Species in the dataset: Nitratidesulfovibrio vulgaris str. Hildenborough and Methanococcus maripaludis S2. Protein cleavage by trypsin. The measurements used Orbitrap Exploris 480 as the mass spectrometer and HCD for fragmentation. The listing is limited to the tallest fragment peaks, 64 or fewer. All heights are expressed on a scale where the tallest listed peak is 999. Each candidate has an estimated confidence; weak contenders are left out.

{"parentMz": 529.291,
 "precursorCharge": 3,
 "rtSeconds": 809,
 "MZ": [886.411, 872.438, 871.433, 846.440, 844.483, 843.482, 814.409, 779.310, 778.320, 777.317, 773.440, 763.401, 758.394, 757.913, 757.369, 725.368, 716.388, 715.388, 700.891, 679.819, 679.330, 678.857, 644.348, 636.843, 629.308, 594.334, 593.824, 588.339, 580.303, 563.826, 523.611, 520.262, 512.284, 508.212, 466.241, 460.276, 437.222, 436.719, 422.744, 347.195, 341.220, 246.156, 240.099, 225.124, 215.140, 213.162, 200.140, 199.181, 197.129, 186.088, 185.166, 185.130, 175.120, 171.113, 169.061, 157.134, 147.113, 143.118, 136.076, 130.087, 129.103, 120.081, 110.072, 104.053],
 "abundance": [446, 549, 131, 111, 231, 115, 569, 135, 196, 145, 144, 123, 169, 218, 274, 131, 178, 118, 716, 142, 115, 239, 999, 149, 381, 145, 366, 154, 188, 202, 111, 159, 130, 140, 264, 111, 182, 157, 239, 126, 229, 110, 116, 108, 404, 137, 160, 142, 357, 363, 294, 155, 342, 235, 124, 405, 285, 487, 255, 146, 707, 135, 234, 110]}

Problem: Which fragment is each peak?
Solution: {"147.113": "y1 +K", "773.440": "y6", "593.824": "y9^2+ +QRE", "644.348": "y10^2+ +T", "700.891": "y11^2+ +L", "757.913": "y12^2+ +N", "186.088": "b2 +AN", "520.262": "b9^2+", "129.103": "y1-H2O", "130.087": "y1-NH3", "200.140": "y3-NH3^2+", "169.061": "b2-NH3", "523.611": "precursor-NH3^3+", "104.053": "immonium M"}

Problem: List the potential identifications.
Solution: ANLTQREPEMLRK
Posterior probability: 0.99
Alternatives: n/a

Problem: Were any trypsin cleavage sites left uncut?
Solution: Cleavage was missed after R6 and R12, for a total of 2.

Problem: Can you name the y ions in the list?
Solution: y1, y6, y9, y10, y11 and y12.

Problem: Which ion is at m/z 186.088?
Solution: At m/z 186.088 the ion is b2, which denotes the first 2 residues (AN), charge 1+.

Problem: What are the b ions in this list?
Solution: b2 and b9.